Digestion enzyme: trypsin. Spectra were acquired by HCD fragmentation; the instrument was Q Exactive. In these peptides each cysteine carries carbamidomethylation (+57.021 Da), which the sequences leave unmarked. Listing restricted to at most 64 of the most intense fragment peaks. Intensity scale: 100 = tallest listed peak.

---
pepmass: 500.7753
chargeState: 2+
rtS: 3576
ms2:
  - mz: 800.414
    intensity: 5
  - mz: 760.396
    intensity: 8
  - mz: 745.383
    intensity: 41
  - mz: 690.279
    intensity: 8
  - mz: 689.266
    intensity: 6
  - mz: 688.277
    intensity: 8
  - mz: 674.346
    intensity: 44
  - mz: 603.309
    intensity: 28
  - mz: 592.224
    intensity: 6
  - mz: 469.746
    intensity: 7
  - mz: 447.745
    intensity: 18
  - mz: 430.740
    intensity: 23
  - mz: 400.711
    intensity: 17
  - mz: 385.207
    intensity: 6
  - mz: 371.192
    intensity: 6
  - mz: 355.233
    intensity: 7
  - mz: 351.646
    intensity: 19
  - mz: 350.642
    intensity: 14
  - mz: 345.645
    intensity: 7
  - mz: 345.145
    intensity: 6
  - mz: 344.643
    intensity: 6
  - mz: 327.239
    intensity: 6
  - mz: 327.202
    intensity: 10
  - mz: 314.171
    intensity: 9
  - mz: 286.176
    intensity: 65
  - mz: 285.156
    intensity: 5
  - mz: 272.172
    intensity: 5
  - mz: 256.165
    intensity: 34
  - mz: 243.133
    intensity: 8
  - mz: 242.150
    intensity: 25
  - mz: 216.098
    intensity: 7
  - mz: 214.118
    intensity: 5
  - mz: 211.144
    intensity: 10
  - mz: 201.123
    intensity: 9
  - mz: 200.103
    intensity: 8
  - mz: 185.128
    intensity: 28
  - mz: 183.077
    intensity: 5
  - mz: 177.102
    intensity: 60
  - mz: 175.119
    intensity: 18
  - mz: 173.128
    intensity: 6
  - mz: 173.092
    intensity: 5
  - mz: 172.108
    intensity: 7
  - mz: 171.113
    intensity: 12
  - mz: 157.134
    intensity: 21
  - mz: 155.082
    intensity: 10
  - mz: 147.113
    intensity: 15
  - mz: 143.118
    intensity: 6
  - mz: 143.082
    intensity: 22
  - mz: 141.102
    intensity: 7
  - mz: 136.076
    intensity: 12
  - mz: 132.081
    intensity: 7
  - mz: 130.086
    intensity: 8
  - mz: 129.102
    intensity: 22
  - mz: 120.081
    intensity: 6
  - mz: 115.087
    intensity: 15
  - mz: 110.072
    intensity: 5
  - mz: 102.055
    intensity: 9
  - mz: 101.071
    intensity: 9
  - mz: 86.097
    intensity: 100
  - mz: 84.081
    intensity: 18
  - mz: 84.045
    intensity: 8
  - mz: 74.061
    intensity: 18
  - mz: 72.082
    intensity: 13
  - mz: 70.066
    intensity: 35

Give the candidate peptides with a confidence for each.
AALAATTPER
Reliability: 0.98

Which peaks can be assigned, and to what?
86.097 is imm. L/I, 674.346 is y6, 745.383 is y7, 70.066 is imm. P, 256.165 is b3, 603.309 is y5, 143.082 is b2, 74.061 is imm. T, 175.119 is y1, 115.087 is a2, 327.202 is b4, 102.055 is imm. E, 84.045 is imm. E-H2O, 371.192 is ATTP internal

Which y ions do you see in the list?
y1, y5, y6 and y7.

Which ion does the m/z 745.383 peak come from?
The identity of the m/z 745.383 peak is y7: the last 7 residues (AATTPER), charge 1+.

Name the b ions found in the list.
b2, b3 and b4.